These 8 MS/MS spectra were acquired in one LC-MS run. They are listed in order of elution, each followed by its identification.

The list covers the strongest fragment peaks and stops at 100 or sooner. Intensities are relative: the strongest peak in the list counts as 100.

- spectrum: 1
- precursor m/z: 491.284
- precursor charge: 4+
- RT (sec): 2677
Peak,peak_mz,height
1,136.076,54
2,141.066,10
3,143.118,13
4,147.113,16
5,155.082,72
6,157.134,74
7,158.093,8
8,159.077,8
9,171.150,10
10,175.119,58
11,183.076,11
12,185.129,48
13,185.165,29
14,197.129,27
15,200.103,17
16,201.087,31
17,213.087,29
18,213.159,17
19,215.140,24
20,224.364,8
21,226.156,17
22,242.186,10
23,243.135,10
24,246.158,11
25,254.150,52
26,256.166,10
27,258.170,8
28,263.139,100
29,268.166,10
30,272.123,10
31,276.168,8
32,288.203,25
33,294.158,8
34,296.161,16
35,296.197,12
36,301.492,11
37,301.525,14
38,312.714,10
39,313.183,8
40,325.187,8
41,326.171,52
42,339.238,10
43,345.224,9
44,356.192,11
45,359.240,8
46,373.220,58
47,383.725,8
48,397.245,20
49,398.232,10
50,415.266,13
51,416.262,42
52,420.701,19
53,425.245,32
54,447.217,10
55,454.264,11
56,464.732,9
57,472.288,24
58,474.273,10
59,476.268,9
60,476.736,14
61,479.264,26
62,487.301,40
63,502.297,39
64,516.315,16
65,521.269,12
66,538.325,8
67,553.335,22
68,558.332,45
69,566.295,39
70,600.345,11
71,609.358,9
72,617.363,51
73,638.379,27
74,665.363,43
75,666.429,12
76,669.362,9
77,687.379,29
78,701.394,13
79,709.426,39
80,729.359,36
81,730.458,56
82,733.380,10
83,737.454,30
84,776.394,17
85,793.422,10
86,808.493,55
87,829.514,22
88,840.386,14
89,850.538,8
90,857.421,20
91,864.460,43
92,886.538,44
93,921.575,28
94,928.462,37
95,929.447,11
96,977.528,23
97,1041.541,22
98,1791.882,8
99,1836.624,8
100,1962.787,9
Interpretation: IAALKPDLVIAQYSGM[Oxidation]KK
Probability: 98%
PTMs: oxidation on M16
Formula: C89H152N22O25S
Order not fixed by the main ion series: I1-A2, L4-K5, P6-D7, L8-V9, G15-K17
Fragment annotation: 136.076 = imm(Y), 147.113 = y1, 157.134 = a2, 185.129 = b2, 256.166 = b3, 326.171 = internal PDL, 339.238 = internal LKP, 415.266 = y4-CH4SO, 420.701 = y7-NH3++, 454.264 = internal LKPD, 464.732 = y8++, 479.264 = y4, 502.297 = y5-CH4SO, 521.269 = y9++, 538.325 = internal PDLVI, 566.295 = y5, 609.358 = internal PDLVIA, 665.363 = y6-CH4SO, 701.394 = y13-CH4SO++, 709.426 = b7, 729.359 = y6, 733.380 = y13++, 793.422 = y7-CH4SO, 840.386 = y7-NH3, 857.421 = y7, 864.460 = y8-CH4SO, 921.575 = b9, 928.462 = y8, 1041.541 = y9

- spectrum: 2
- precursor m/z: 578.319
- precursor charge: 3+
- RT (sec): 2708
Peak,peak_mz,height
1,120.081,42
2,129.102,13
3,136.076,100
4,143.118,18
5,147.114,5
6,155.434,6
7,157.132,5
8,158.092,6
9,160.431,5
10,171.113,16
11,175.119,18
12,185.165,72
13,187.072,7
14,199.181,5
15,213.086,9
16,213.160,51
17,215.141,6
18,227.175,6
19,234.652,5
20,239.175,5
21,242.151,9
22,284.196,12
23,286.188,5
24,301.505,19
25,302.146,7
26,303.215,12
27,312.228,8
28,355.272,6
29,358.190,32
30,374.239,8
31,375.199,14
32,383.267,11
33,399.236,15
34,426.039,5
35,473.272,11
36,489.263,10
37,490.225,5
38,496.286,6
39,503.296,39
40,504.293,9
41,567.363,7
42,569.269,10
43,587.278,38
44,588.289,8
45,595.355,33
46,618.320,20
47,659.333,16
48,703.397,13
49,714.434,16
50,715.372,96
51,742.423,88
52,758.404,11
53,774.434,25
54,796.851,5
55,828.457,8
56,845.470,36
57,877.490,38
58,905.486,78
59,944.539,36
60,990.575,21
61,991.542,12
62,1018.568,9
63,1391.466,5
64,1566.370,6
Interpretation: RLEPVFYIPDAERK
Probability: 99%
PTMs: none
Formula: C80H125N21O22
Order not fixed by the main ion series: R1-E3, A11-E12
Fragment annotation: 120.081 = imm(F), 129.102 = y1-H2O, 136.076 = imm(Y), 147.114 = y1, 187.072 = internal DA, 213.086 = internal PD, 286.188 = y2-NH3, 303.215 = y2, 358.190 = y6++, 399.236 = b3, 496.286 = b4, 503.296 = y4, 567.363 = a5, 569.269 = internal PDAER, 595.355 = b5, 618.320 = y5, 715.372 = y6, 742.423 = b6, 828.457 = y7, 877.490 = a7, 905.486 = b7, 990.575 = a8, 1018.568 = b8
Probably mixed in: GLLLVGEPGTAK, 2+, precursor 577.84. Ions: 171.113 = b2, 284.196 = b3, 473.272 = y5, 659.333 = y7, 758.404 = y8

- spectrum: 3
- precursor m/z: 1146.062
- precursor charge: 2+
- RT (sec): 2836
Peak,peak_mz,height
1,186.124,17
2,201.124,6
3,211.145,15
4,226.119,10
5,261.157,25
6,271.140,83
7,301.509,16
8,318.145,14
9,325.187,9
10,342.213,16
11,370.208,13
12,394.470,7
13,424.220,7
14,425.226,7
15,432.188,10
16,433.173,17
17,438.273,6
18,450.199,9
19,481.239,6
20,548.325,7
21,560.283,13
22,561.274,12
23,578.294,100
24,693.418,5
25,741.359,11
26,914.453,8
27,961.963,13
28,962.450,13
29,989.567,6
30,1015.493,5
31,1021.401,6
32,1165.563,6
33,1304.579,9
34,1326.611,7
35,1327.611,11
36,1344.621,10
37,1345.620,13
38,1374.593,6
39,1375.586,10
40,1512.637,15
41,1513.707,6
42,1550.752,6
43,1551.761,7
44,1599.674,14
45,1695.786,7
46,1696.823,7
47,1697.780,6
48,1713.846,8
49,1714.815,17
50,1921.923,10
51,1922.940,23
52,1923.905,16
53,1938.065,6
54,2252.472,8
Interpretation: GVNVPLLSHAEC[Carbamidomethyl]TATYPGYNK
Probability: 90%
PTMs: carbamidomethylation on C12
Formula: C101H155N27O32S
Order not fixed by the main ion series: G1-N3, P5-L7, S8-H9, A10-T15, N20-K21
Fragment annotation: 201.124 = internal LS, 211.145 = internal PL, 261.157 = y2, 271.140 = b3, 318.145 = internal YPG, 342.213 = a4, 370.208 = b4, 424.220 = y3, 432.188 = internal PGYN, 481.239 = y4, 561.274 = y5-NH3, 578.294 = y5, 693.418 = b7, 741.359 = y6, 1374.593 = y12, 1550.752 = b15, 1551.761 = b15 isotope, 1695.786 = b16-H2O, 1696.823 = b16-NH3, 1713.846 = b16, 1921.923 = y17

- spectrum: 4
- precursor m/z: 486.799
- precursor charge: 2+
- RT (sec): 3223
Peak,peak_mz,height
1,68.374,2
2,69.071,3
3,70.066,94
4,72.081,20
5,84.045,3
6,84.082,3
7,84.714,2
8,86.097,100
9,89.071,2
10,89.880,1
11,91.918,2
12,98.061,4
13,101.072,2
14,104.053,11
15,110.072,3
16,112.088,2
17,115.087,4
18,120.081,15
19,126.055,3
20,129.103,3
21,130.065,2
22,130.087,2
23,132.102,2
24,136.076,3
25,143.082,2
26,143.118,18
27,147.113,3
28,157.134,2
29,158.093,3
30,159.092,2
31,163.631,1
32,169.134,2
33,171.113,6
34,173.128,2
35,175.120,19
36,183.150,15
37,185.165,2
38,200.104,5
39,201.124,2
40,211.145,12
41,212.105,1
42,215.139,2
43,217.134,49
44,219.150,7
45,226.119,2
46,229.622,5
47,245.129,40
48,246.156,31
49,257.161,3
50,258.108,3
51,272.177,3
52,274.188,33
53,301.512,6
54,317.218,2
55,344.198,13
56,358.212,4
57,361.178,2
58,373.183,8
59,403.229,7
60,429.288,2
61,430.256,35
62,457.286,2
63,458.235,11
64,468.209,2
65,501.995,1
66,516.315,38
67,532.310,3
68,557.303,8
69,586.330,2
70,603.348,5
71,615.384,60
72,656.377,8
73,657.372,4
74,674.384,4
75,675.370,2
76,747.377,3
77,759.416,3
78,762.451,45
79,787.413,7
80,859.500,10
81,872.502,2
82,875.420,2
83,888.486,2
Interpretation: IPFVIEVR
Probability: 99%
PTMs: none
Formula: C47H77N11O11
Order not fixed by the main ion series: none
Fragment annotation: 70.066 = imm(P), 72.081 = imm(V), 84.045 = imm(E-H2O), 86.097 = imm(L/I), 112.088 = imm(R-NH3), 120.081 = imm(F), 158.093 = y1-NH3, 175.120 = y1, 183.150 = a2, 211.145 = b2, 217.134 = internal PF-CO, 245.129 = internal PF, 257.161 = y2-NH3, 274.188 = y2, 344.198 = internal PFV, 358.212 = b3, 403.229 = y3, 429.288 = a4, 430.256 = y7++, 457.286 = b4, 516.315 = y4, 615.384 = y5, 762.451 = y6, 859.500 = y7

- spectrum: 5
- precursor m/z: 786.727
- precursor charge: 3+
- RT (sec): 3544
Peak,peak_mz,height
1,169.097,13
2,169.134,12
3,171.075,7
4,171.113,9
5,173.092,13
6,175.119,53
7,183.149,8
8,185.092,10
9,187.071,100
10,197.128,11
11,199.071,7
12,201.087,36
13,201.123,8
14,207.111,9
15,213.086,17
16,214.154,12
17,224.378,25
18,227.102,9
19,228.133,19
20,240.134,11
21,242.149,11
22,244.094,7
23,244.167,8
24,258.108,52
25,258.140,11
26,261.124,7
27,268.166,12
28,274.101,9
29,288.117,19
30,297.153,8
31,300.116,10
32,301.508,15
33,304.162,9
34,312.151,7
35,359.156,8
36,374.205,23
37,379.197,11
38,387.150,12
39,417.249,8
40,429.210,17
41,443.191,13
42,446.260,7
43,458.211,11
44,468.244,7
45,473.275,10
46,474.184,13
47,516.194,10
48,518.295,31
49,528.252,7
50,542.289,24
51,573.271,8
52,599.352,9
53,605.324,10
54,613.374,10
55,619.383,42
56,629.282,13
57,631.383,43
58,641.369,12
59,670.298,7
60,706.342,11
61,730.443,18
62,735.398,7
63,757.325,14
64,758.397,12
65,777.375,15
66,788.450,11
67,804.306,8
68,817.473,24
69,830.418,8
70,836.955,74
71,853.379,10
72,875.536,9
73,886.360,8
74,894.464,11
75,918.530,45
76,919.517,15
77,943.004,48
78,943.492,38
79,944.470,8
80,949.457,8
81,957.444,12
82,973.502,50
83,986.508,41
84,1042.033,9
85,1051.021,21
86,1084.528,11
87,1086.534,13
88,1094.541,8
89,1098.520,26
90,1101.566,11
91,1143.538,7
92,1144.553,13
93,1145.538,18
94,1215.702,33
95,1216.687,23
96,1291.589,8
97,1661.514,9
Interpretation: DAAESPDWRDPSLTSVLTLER
Probability: 99%
PTMs: none
Formula: C101H160N28O37
Order not fixed by the main ion series: D1-A2, W8-D10, P11-L13
Fragment annotation: 173.092 = internal AE-CO, 175.119 = y1, 185.092 = internal SP, 187.071 = b2, 201.087 = internal AE, 201.123 = internal SL, 213.086 = internal PD, 258.108 = b3, 288.117 = internal AES, 304.162 = y2, 359.156 = a4, 387.150 = b4, 417.249 = y3, 458.211 = internal DWR, 474.184 = b5, 518.295 = y4, 599.352 = y11-H2O++, 613.374 = y5-H2O, 631.383 = y5, 670.298 = internal PDWRD, 730.443 = y6, 735.398 = y13-NH3++, 817.473 = y7, 836.955 = y14++, 894.464 = y15++, 918.530 = y8, 943.004 = y16++, 986.508 = y17++, 1042.033 = y18-H2O++, 1051.021 = y18++, 1086.534 = y19++, 1215.702 = y11

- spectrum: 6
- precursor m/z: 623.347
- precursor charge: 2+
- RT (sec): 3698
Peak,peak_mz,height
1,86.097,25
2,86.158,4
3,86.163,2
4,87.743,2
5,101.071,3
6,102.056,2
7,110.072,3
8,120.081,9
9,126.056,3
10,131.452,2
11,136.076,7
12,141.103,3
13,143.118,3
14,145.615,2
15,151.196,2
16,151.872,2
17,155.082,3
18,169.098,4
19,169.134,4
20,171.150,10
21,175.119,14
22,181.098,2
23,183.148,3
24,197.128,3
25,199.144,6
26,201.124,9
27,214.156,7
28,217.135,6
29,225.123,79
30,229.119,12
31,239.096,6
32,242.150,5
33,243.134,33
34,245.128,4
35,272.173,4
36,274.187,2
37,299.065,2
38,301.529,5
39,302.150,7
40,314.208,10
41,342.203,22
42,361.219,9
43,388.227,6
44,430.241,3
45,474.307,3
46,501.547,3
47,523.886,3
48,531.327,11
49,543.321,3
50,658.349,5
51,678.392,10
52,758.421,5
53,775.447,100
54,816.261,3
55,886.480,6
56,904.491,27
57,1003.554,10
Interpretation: [Acetyl]-TVVEPFGLSVR
Probability: 99%
PTMs: acetylation on the N-terminus
Formula: C57H92N14O17
Order not fixed by the main ion series: T1-V2
Fragment annotation: 86.097 = imm(L/I), 102.056 = imm(E), 120.081 = imm(F), 171.150 = internal VV-CO, 175.119 = y1, 199.144 = internal VV, 201.124 = internal LS, 217.135 = internal PF-CO, 225.123 = b2-H2O, 229.119 = internal VE, 243.134 = b2, 245.128 = internal PF, 274.187 = y2, 302.150 = internal PFG, 314.208 = a3, 342.203 = b3, 361.219 = y3, 388.227 = y7++, 474.307 = y4, 531.327 = y5, 678.392 = y6, 758.421 = y7-NH3, 775.447 = y7, 886.480 = y8-H2O, 904.491 = y8, 1003.554 = y9

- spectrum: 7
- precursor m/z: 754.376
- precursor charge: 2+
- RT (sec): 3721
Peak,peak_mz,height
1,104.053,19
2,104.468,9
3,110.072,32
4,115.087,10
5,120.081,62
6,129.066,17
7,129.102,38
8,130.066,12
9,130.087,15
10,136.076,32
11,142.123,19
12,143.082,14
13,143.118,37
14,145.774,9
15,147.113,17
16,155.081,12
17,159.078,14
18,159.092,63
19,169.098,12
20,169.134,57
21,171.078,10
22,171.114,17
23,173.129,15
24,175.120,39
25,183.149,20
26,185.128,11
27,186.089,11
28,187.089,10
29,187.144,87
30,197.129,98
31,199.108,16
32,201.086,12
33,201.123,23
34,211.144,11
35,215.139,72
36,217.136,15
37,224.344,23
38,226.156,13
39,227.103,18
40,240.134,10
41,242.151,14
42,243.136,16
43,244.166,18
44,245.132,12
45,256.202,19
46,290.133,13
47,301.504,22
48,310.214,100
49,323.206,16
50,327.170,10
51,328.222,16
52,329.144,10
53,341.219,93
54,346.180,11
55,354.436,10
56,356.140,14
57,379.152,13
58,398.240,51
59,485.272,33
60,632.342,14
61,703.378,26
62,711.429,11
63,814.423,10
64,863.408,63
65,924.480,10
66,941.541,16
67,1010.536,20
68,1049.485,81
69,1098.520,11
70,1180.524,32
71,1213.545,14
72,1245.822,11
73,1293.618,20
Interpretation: ITLMWC[Carbamidomethyl]AFSGPPK
Probability: 99%
PTMs: carbamidomethylation on C6
Formula: C70H106N16O17S2
Order not fixed by the main ion series: I1-T2
Fragment annotation: 104.053 = imm(M), 120.081 = imm(F), 129.102 = y1-H2O, 130.087 = y1-NH3, 147.113 = y1, 155.081 = internal GP, 159.092 = imm(W), 187.144 = a2, 197.129 = b2-H2O, 215.139 = b2, 217.136 = internal LM-CO, 226.156 = y2-H2O, 244.166 = y2, 245.132 = internal LM, 310.214 = b3-H2O, 323.206 = y3-H2O, 328.222 = b3, 341.219 = y3, 346.180 = internal TLM, 398.240 = y4, 485.272 = y5, 632.342 = y6, 703.378 = y7, 863.408 = y8, 1049.485 = y9, 1180.524 = y10, 1293.618 = y11

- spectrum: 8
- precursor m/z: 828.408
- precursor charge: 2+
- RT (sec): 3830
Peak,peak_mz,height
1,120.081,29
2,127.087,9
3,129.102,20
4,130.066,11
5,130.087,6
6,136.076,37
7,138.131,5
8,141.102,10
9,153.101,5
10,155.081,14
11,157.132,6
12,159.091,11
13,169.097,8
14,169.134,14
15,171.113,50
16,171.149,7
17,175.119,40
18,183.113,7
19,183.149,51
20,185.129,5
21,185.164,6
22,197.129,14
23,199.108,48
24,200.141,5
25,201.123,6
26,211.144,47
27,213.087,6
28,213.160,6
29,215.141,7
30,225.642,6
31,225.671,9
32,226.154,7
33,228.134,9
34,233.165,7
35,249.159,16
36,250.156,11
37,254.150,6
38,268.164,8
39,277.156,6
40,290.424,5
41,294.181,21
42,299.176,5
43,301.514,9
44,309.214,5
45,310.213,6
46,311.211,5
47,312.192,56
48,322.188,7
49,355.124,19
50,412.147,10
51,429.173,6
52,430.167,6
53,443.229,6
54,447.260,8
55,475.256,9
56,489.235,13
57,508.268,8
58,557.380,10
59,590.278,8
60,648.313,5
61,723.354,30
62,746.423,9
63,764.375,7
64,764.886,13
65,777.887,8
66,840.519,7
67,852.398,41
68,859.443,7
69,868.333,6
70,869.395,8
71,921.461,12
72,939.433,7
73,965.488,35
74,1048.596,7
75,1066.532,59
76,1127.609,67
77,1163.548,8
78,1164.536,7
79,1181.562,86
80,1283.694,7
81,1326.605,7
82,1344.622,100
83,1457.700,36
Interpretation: TPLYDTLETNWFR
Probability: 99%
PTMs: none
Formula: C77H110N18O23
Order not fixed by the main ion series: T9-N10
Fragment annotation: 120.081 = imm(F), 136.076 = imm(Y), 159.091 = imm(W), 171.113 = a2, 175.119 = y1, 183.149 = internal PL-CO, 197.129 = internal TL-H2O, 199.108 = b2, 211.144 = internal PL, 215.141 = internal TL, 249.159 = internal LY-CO, 277.156 = internal LY, 294.181 = b3-H2O, 312.192 = b3, 322.188 = y2, 447.260 = a4, 475.256 = b4, 489.235 = internal PLYD, 508.268 = y3, 590.278 = b5, 723.354 = y5, 777.887 = y12++, 852.398 = y6, 965.488 = y7, 1066.532 = y8, 1163.548 = y9-H2O, 1164.536 = y9-NH3, 1181.562 = y9, 1326.605 = y10-H2O, 1344.622 = y10, 1457.700 = y11

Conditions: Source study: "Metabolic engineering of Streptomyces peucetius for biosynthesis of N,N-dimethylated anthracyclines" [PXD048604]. Species of origin: Streptomyces peucetius subsp. caesius. Biomass lysed in SDS buffer, chloroform-methanol precipitation, RapiGest, DTT/iodoacetamide, trypsin digestion, StageTip C18 desalting; nanoLC (HSS T3 C18) on Q Exactive HF, positive DDA, MaxQuant LFQ. Protease used: trypsin. MS/MS on Q Exactive HF, fragmentation by HCD.